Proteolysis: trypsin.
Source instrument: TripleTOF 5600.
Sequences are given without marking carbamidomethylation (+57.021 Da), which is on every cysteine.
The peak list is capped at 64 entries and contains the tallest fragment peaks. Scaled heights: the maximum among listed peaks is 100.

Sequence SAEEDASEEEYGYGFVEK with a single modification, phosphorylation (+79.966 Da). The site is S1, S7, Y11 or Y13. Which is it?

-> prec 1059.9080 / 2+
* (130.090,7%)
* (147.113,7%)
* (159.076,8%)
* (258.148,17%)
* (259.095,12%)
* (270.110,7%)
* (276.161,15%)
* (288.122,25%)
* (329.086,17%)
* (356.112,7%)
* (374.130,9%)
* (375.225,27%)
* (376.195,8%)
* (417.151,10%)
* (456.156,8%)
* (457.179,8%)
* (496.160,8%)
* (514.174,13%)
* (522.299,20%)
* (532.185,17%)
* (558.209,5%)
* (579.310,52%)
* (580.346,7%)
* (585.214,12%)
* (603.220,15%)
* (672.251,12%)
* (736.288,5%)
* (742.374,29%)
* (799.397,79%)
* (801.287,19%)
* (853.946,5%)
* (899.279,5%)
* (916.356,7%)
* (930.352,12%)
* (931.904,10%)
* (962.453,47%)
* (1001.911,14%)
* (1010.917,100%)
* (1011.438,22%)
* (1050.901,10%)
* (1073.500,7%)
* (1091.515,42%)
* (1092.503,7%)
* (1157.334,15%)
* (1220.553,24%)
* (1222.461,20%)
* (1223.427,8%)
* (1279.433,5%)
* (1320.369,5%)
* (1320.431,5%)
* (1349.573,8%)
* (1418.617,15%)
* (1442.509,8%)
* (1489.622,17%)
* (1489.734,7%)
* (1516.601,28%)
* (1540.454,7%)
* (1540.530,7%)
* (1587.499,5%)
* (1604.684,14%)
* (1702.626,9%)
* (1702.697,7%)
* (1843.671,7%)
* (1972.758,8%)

Putting the modification on S7 matches y8 at 962.453, y9 at 1091.515 and y10 at 1220.553; putting it on Y11 does not. The evidence from b3 at 288.122, b5 at 532.185 and y12 at 1516.601 fits S7 and not S1. Supporting ion data: y7 at 799.397, y8 at 962.453 and y9 at 1091.515. Fit: S7, not Y13. The site of modification is S7; the peptide is SAEEDAS[+79.9663]EEEYGYGFVEK.

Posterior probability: 99%
Marked peaks:
* 147.113 = y1
* 159.076 = b2
* 258.148 = y2-H2O
* 259.095 = internal EE
* 270.110 = b3-H2O
* 276.161 = y2
* 288.122 = b3
* 375.225 = y3
* 514.174 = b5-H2O
* 522.299 = y4
* 532.185 = b5
* 579.310 = y5
* 585.214 = b6-H2O
* 603.220 = b6
* 672.251 = b7-H3PO4
* 742.374 = y6
* 799.397 = y7
* 801.287 = b8-H3PO4
* 899.279 = b8
* 916.356 = y15++
* 962.453 = y8
* 1010.917 = parent-H3PO4++
* 1050.901 = parent-H2O++
* 1073.500 = y9-H2O
* 1091.515 = y9
* 1157.334 = b10
* 1220.553 = y10
* 1222.461 = b11-H3PO4
* 1320.431 = b11
* 1349.573 = y11
* 1418.617 = y12-H3PO4
* 1442.509 = b13-H3PO4
* 1489.622 = y13-H3PO4
* 1516.601 = y12
* 1540.530 = b13
* 1604.684 = y14-H3PO4
* 1702.626 = y14
* 1843.671 = b16